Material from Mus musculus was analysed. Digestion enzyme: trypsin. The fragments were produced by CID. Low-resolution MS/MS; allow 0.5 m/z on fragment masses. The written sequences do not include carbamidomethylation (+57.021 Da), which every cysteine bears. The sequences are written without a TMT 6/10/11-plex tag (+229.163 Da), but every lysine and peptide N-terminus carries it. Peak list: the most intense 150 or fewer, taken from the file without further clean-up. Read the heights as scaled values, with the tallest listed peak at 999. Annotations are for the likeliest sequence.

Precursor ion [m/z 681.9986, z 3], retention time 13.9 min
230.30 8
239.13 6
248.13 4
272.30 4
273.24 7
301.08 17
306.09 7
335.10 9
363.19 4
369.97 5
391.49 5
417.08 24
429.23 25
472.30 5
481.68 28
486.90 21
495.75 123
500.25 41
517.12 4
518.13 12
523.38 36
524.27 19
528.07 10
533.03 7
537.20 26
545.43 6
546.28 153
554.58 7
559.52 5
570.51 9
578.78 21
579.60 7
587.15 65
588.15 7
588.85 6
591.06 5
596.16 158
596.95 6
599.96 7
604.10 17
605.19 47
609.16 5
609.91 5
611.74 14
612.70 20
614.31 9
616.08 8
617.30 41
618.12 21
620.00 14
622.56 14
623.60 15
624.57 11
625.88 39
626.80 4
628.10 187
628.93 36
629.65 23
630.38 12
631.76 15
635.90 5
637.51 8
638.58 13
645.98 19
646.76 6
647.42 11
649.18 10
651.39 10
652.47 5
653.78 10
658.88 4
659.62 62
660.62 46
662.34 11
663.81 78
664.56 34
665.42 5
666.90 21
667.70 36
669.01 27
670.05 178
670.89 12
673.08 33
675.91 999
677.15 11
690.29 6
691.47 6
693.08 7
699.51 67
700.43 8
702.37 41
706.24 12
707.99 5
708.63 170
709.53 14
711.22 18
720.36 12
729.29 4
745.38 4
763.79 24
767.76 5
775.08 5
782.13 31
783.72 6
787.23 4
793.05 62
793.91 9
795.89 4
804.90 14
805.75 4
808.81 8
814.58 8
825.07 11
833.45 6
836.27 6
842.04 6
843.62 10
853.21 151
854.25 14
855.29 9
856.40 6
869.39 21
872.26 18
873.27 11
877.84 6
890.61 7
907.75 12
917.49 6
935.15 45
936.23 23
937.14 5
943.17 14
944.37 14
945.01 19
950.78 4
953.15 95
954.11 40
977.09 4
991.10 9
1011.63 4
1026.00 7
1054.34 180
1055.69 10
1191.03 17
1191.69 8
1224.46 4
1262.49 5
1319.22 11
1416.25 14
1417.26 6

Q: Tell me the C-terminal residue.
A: Arginine [R].

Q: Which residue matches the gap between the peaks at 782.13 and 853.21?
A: The peaks are 71.08 apart, matching alanine (A) with residue mass 71.04.

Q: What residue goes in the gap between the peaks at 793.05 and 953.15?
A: Gap of 160.10 observed, consistent with residue mass 160.03 for cysteine (C) with carbamidomethylation.

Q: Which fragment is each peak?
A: y3 at 417.08; b3 at 429.23; b9++ at 495.75; b10-H2O++ at 537.20; b10++ at 546.28; y10++ at 596.16; y5 at 605.19; b5 at 628.10; b5 isotope at 628.93; b12++ at 670.05; parent-H2O+++ at 675.91; y13++ at 708.63; b7 at 782.13; y7 at 793.05; y7 isotope at 793.91; b8 at 853.21; b8 isotope at 854.25; y8 at 953.15; y8 isotope at 954.11; y9 at 1054.34

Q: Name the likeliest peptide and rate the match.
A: AGAAQPGAHTCSTSTQNR, firm

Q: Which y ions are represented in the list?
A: y3, y5, y7, y8, y9, y10 and y13.

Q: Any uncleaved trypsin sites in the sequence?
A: No, none.

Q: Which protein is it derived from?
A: Enhancer of polycomb homolog 1 (Epc1, Q8C9X6), residues 555 to 572.